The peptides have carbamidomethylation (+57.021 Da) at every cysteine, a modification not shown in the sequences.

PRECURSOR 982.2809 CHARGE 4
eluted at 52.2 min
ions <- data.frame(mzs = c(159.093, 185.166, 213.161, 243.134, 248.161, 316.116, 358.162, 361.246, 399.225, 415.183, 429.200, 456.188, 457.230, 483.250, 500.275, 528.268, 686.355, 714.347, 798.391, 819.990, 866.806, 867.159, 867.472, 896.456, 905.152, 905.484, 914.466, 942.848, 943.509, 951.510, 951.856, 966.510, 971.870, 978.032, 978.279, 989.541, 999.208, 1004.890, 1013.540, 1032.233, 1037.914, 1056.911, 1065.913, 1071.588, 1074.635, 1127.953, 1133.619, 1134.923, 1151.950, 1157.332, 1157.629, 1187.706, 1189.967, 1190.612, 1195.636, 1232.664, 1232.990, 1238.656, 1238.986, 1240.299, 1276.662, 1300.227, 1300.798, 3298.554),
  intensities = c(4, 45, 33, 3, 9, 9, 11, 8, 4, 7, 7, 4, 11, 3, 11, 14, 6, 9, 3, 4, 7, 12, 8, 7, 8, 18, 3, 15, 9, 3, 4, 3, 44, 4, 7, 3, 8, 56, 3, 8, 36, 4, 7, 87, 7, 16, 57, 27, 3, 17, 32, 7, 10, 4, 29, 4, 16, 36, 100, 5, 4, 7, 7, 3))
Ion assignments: 248.161: y2, 361.246: y3, 1074.635: y10, 1187.706: y11, 1300.798: y12, 866.806: y23(3+), 905.152: y24(3+), 942.848: y25(3+), 971.870: y26(3+), 1004.890: y27(3+), 1037.914: y28(3+), 1071.588: y29(3+), 1133.619: y30(3+), 1195.636: y32(3+), 1238.656: y33(3+), 213.161: b2, 457.230: b4, 528.268: b5, 714.347: b6, 914.466: b8, 1013.540: b9, 896.456: b8-H2O, 185.166: a2, 500.275: a5, 686.355: a6, 978.032: parent-NH3(4+), 243.134: internal-LE, 316.116: internal-EDA, 358.162: internal-LED, 429.200: internal-LEDA, 159.093: imm W, 905.484: y24(3+) 13C, 978.279: parent-NH3(4+) 13C, 1238.986: y33(3+) 13C
First choice: VLEDAWTVVSLDNQRSAQFEHTVLITSRGAQILTK (fairly confident)
PTMs: none; Molecular formula: C173H281N49O55; Error: +6.3 ppm; Backbone bonds with an ion: 16 of 34; Protein match: Methionine aminopeptidase 1D, mitochondrial (METAP1D, Q6UB28); Residues: 296-330; Measured neutral mass: 3925.094 Da

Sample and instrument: The sample originates from Homo sapiens. The enzyme used for digestion was trypsin. How were the ions fragmented? By HCD.